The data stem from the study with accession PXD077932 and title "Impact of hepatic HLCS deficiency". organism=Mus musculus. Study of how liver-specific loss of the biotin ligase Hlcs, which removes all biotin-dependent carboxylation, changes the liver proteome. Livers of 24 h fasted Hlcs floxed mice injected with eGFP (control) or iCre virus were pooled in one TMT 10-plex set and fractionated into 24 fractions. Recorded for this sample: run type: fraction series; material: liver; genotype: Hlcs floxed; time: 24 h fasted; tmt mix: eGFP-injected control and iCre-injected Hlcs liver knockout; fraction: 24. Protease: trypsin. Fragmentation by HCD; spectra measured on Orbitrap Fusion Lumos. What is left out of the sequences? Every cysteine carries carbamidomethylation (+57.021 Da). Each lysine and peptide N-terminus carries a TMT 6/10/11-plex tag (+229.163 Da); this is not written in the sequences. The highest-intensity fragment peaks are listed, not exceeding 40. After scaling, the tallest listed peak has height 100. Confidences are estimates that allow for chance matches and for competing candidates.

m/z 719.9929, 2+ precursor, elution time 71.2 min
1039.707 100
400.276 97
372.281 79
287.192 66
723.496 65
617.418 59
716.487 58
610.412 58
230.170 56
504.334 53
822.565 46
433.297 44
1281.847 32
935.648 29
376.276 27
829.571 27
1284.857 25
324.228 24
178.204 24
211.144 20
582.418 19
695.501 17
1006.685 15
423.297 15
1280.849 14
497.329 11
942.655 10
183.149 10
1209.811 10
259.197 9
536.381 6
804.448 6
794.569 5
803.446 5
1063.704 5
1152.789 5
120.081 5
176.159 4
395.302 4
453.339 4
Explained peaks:
mz,ion
376.276,y1
433.297,y2
504.334,y3
617.418,y4
716.487,y5
829.571,y6
942.655,y7
1039.707,y8
1152.789,y9
287.192,b1
400.276,b2
497.329,b3
610.412,b4
723.496,b5
822.565,b6
935.648,b7
1006.685,b8
1063.704,b9
259.197,a1
372.281,a2
582.418,a4
695.501,a5
794.569,a6
183.149,internal LP-CO
211.144,internal LP
324.228,internal LPL
423.297,internal PLIV
536.381,internal PLIVL
230.170,cleaved tag
Match: GLPLIVLAGK, probability 99%
Modified residues: only the fixed ones; Chemical formula: C63[13C]8H125N13[15N]2O15; Monoisotopic mass: 1437.9689 Da; Precursor mass error: +1.7 ppm; Backbone bonds with an ion: 9 of 9; Source protein: Cytoplasmic aconitate hydratase (Aco1, P28271); Protein positions: 763-772; Organism: Mus musculus; Termini: one end was not made by the enzyme